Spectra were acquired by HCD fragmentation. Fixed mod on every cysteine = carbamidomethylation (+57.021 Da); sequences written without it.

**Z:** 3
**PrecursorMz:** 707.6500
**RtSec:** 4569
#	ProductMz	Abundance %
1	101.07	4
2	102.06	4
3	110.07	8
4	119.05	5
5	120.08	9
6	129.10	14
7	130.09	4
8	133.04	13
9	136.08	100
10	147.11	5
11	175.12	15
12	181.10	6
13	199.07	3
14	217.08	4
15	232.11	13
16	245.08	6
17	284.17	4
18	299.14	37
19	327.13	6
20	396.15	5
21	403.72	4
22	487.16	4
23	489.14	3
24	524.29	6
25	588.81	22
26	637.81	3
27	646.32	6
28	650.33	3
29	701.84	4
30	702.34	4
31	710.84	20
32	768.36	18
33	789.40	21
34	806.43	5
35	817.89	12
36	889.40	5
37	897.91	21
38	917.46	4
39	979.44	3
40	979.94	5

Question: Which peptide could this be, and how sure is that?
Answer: YYCVDEDELQPYTNRR - secure, 99%

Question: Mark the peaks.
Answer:
101.07	Imm-Q
102.06	Imm-E
133.04	Imm-C(cam)
136.08	Imm-Y
175.12	y1
217.08	int DE-CO
245.08	int DE
299.14	a2
327.13	b2
403.72	y6++
487.16	b3
489.14	int DEDE
524.29	y8++
588.81	y9++
637.81	y10-NH3++
646.32	y10++
701.84	y11-H2O++
702.34	y11-H2O++ isotope
710.84	y11++
768.36	y12++
789.40	y6-NH3
806.43	y6
817.89	y13++
889.40	y14-NH3++
897.91	y14++
917.46	y7-NH3
979.44	y15++
979.94	y15++ isotope

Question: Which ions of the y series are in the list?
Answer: y1, y6, y8, y9, y10, y11, y12, y13, y14 and y15.

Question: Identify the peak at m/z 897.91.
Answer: At m/z 897.91: y14++, corresponding to the last 14 residues (CVDEDELQPYTNRR), charge 2+.

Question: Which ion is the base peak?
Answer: m/z 136.08: Imm-Y, the immonium ion of tyrosine.